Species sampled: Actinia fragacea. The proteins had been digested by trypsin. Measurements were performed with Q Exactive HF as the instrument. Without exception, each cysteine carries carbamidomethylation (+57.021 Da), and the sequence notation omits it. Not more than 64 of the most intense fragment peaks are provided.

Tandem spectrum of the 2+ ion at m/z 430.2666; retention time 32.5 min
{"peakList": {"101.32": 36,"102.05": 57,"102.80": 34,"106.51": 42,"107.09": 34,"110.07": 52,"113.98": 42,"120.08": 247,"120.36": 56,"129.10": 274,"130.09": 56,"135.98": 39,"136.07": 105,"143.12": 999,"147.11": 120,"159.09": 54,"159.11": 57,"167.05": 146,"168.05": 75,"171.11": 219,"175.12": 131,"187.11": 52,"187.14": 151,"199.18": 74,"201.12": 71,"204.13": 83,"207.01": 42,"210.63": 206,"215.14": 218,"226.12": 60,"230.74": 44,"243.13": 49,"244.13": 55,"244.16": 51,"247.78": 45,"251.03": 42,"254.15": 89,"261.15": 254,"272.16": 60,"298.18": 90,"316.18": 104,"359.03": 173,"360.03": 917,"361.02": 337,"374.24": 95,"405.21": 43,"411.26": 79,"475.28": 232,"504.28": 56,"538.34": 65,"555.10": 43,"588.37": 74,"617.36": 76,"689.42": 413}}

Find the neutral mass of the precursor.
Taking the proton mass 1.00728 off the m/z and then multiplying by 2 gives 858.519 Da.

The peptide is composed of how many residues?
Number of residues: 8.

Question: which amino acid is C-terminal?
Residue: lysine (K).

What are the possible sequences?
GITLTINK (confident, 99%)

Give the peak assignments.
y1-H2O (129.10) | y1-NH3 (130.09) | a2 (143.12) | y1 (147.11) | b2 (171.11) | y2-NH3 (244.13) | a3 (244.16) | b3-H2O (254.15) | y2 (261.15) | b3 (272.16) | TLT-H2O internal (298.18) | TLT internal (316.18) | y3 (374.24) | y4 (475.28) | y5 (588.37) | y6 (689.42)

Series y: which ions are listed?
y1, y2, y3, y4, y5 and y6.

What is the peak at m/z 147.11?
The ion y1 accounts for m/z 147.11: the last residue (K), charge 1+.

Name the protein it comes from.
Uncharacterized protein LOC116287856 (LOC116287856, A0A6P8H1Z2, Actinia tenebrosa), residues 495 to 502.